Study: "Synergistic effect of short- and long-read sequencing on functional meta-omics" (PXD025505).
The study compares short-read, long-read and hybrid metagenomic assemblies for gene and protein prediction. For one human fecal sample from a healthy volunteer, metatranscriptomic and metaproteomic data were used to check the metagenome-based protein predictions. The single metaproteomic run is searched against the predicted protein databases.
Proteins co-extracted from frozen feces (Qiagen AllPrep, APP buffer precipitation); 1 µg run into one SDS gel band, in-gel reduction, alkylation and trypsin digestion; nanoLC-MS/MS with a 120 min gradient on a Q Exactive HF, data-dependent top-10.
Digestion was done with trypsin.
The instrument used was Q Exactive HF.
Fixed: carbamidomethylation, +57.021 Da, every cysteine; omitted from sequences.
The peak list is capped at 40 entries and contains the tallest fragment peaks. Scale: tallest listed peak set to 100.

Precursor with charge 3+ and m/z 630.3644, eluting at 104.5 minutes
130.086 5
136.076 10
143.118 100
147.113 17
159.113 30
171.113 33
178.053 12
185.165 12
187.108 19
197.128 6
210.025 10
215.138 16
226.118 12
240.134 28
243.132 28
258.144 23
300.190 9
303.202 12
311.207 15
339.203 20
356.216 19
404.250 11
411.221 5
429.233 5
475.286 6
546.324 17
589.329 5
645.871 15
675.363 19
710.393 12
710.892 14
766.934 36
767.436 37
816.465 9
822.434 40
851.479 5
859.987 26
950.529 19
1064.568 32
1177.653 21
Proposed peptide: GLSVLELINAFEKATGVK (confidence 99%)
Modified residues: none; Formula: C86H145N21O26; Error: +2.3 ppm; Bond coverage: 12 of 17; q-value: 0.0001; Precursor neutral mass: 1888.071 Da; Residues whose order the peaks leave open: G1-L2, A10-K13, G16-V17
Assignments:
mz,ion
147.113,y1
303.202,y3
404.250,y4
475.286,y5
950.529,y9
1064.568,y10
1177.653,y11
589.329,y11(2+)
645.871,y12(2+)
710.393,y13(2+)
766.934,y14(2+)
816.465,y15(2+)
859.987,y16(2+)
171.113,b2
258.144,b3
130.086,y1-NH3
851.479,y16-NH3(2+)
240.134,b3-H2O
339.203,b4-H2O
143.118,a2
159.113,int. SV-CO
187.108,int. SV
215.138,int. LE-CO
243.132,int. LE
300.190,int. LSV
356.216,int. LEL
429.233,int. SVLE
710.892,y13(2+) 13C
767.436,y14(2+) 13C